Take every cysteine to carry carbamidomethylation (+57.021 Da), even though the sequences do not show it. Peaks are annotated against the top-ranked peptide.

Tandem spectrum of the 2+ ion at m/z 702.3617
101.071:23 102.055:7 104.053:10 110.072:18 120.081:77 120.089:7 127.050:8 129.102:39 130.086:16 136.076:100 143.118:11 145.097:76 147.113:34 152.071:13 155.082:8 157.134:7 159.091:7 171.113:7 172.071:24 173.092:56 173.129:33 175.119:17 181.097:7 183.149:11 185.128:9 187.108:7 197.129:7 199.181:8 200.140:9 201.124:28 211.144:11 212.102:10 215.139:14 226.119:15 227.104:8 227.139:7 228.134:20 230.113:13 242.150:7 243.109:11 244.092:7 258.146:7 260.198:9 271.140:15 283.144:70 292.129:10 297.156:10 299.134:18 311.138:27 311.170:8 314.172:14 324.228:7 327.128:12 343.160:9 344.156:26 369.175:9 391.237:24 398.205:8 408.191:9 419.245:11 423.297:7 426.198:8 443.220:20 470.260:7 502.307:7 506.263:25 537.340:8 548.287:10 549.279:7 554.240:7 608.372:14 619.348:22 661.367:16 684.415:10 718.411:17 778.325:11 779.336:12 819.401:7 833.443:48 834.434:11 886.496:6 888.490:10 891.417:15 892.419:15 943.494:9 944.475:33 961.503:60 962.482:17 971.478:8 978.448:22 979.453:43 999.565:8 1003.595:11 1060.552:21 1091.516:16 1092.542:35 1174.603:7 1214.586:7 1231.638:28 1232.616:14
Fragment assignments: 147.11 -> y1 +K; 260.20 -> y2 +L; 391.24 -> y3 +M; 506.26 -> y4 +D; 619.35 -> y5 +L; 718.41 -> y6 +V; 833.44 -> y7 +D; 961.50 -> y8 +Q; 1174.60 -> y10 +NV; 1231.64 -> y11 +G; 173.09 -> b2 +TA; 230.11 -> b3 +G; 344.16 -> b4 +N; 443.22 -> b5 +V; 129.10 -> y1-H2O; 130.09 -> y1-NH3; 943.49 -> y8-H2O; 944.48 -> y8-NH3; 155.08 -> b2-H2O; 212.10 -> b3-H2O; 327.13 -> b4-NH3; 426.20 -> b5-NH3; 145.10 -> a2; 243.11 -> internal AGN; 271.14 -> internal GNV; 343.16 -> internal VQD; 101.07 -> imm(Q); 104.05 -> imm(M)
Likeliest peptide: TAGNVQDVLDMLK - very likely
Chemical formula: C59H102N16O21S
Calculated mass: 1402.7126 Da
Precursor error: -2.7 ppm
Stretches of unproven order: T1-A2

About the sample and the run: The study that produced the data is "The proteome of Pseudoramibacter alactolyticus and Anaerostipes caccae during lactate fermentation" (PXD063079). Species listed for the study: Anaerostipes caccae and Pseudoramibacter alactolyticus. The sample: material: cells; time: mid-exponential phase. The proteins underwent trypsin digestion. Setup: Q Exactive, HCD.